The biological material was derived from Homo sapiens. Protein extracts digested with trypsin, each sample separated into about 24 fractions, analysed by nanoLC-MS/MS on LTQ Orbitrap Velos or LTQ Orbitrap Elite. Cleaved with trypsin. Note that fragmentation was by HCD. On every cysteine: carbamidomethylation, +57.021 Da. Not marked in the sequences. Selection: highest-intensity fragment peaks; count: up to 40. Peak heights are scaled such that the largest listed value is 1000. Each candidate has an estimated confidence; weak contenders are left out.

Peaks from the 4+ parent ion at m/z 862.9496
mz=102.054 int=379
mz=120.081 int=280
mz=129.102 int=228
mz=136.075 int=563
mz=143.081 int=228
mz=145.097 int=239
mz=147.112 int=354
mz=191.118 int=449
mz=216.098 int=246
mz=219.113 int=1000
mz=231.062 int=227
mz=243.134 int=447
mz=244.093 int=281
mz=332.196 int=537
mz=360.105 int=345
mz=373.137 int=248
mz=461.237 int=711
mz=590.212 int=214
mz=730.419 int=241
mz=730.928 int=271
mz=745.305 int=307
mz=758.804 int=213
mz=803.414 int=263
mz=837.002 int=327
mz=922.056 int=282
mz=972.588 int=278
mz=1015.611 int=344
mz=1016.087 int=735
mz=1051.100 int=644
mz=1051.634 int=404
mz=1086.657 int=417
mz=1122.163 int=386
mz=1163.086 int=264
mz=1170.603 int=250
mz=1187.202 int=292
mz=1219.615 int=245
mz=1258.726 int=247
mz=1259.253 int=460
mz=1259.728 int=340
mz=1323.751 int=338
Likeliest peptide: AFLEVN[+0.9840]EEGSEAAASTAVVIAGRSLNPNRVTFK - speculative; alternatively AFLEVNEEGSEAAASTAVVIAGRSLNPNRVTFK picked at isotope +1 - speculative
Neutral mass: 3447.769 Da
Fragment annotation (best match): 102.054 is immonium E; 120.081 is immonium F; 129.102 is y1-H2O; 147.112 is y1; 191.118 is a2; 219.113 is b2; 332.196 is b3; 461.237 is b4; 730.419 is y13^2; 1051.100 is y20^2